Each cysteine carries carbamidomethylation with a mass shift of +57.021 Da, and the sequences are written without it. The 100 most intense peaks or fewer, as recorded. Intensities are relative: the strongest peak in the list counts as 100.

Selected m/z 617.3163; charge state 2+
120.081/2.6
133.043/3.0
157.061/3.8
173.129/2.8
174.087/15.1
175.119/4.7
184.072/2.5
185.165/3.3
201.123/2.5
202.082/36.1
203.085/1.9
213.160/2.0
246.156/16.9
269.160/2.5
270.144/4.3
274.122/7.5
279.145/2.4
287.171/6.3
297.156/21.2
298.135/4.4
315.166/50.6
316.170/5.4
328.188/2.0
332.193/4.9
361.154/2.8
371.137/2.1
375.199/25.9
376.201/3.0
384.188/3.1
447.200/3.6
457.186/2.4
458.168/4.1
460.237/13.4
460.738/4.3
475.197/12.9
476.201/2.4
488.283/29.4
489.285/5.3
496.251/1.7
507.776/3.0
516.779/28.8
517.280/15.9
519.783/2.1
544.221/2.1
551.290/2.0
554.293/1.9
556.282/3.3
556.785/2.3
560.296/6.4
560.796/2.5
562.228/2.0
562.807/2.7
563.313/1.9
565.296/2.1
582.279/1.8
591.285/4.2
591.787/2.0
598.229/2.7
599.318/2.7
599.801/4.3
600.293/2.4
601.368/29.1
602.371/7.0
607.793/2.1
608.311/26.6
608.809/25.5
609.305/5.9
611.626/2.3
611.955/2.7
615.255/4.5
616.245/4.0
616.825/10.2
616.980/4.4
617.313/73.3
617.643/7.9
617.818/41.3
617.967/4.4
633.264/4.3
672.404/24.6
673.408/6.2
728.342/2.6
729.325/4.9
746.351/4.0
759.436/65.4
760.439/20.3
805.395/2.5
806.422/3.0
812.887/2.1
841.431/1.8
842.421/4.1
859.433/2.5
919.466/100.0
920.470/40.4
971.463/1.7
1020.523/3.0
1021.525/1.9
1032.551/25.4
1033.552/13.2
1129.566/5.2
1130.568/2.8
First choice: NSLCSALLEAR, 0.99
PTMs: only the fixed ones; Calculated mass: 1232.6183 Da; Mass error: -0.2 ppm; Explained intensity: 86%
Ions assigned: 175.119 y1, 246.156 y2, 375.199 y3, 488.283 y4, 601.368 y5, 672.404 y6, 759.436 y7, 919.466 y8, 460.237 y8++, 1032.551 y9, 516.779 y9++, 560.296 y10++, 202.082 b2, 315.166 b3, 475.197 b4, 562.228 b5, 633.264 b6, 746.351 b7, 859.433 b8, 507.776 y9-H2O++, 551.290 y10-H2O++, 184.072 b2-H2O, 297.156 b3-H2O, 457.186 b4-H2O, 458.168 b4-NH3, 544.221 b5-H2O, 615.255 b6-H2O, 728.342 b7-H2O, 729.325 b7-NH3, 841.431 b8-H2O, 174.087 a2, 287.171 a3, 447.200 a4, 608.311 prec-H2O++, 617.313 prec++, 173.129 SL-CO internal, 201.123 SL internal, 274.122 LC internal, 361.154 SLC internal, 133.043 immonium C(cam), 203.085 b2 isotope, 316.170 b3 isotope, 376.201 y3 isotope, 460.738 y8++ isotope, 476.201 b4 isotope, 489.285 y4 isotope, 517.280 y9++ isotope, 560.796 y10++ isotope, 602.371 y5 isotope, 608.809 prec-H2O++ isotope, 617.818 prec++ isotope, 673.408 y6 isotope, 760.439 y7 isotope, 920.470 y8 isotope, 1033.552 y9 isotope

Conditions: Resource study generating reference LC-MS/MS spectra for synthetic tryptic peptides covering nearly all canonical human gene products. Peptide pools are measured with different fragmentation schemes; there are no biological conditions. Sample conditions: run type: standard. For these spectra the fragmentation method was HCD. The sample consists of synthetic peptides.